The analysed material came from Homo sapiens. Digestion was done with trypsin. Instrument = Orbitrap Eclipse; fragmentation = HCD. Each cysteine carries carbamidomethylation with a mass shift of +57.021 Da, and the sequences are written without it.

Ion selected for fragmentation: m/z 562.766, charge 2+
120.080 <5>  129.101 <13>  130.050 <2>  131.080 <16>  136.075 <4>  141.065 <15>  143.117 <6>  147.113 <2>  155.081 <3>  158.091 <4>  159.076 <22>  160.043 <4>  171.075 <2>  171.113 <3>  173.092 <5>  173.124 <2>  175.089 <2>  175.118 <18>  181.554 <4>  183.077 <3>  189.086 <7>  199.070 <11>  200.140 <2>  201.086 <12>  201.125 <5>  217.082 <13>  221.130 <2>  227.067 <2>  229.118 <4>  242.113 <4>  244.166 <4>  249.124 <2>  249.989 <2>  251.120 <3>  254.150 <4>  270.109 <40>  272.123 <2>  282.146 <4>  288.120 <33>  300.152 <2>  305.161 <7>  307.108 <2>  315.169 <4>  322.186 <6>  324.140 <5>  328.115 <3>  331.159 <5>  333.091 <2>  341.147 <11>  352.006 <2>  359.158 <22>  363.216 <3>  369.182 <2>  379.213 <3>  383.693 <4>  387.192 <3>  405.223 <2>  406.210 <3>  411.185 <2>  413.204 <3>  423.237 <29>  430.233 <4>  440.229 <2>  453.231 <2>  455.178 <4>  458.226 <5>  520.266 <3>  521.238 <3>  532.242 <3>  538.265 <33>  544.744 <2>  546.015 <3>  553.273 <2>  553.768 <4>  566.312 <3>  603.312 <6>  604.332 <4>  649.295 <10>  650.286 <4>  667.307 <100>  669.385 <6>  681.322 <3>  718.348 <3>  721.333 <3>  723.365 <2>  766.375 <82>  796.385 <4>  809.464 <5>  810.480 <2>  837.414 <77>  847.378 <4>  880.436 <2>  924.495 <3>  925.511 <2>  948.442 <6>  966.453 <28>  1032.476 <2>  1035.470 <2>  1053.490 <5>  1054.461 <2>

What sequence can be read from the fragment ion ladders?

With m/z 562.766 and charge 2+, the precursor has a neutral mass of 1123.517 Da.

Reading the y ions from the C-terminus, with water plus a proton (19.018) as the start:
y1 175.118: +156.100 = R
y2 322.186: +147.068 = F
y3 423.237: +101.051 = T
y4 538.265: +115.028 = D
y5 667.307: +129.042 = E
y6 766.375: +99.068 = V
y7 837.414: +71.039 = A
y8 966.453: +129.039 = E
y9 1053.490: +87.037 = S
Last y ion to MH+: 71.03 = A

From the N-terminus, the b series, with one proton (1.007) as its origin:
b2 159.076: +158.069 = a gap consistent with A + S, or G + T
b3 288.120: +129.044 = E
b4 359.158: +71.038 = A
b5 458.226: +99.068 = V

matched_peptide = ASEAVEDTFR; calculated_mass = 1123.515 Da.

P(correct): 99%
Assignments: 667.307: y(5) | 766.375: y(6) | 837.414: y(7) | 270.109: b(3)-H2O | 538.265: y(4) | 288.120: b(3) | 423.237: y(3) | 966.453: y(8) | 159.076: b(2) | 359.158: b(4) | 175.118: y(1) | 131.080: a(2) | 141.065: b(2)-H2O | 217.082: internal SE | 201.086: internal EA | 341.147: b(4)-H2O | 199.070: internal SE-H2O | 649.295: y(5)-H2O | 189.086: internal SE-CO | 305.161: y(2)-NH3 | 322.186: y(2) | 948.442: y(8)-H2O | 143.117: internal AV-CO | 1053.490: y(9) | 201.125: internal VE-CO | 458.226: b(5) | 173.092: internal EA-CO | 120.080: Imm-F | 158.091: y(1)-NH3 | 229.118: internal VE | 430.233: a(5) | 383.693: y(6)++ | 650.286: y(5)-NH3 | 553.768: parent-H2O++ | 387.192: internal SEAV | 183.077: internal EA-H2O | 406.210: y(3)-NH3 | 171.113: internal AV | 521.238: y(4)-NH3 | 249.124: internal TF | 405.223: y(3)-H2O | 1035.470: y(9)-H2O | 221.130: internal TF-CO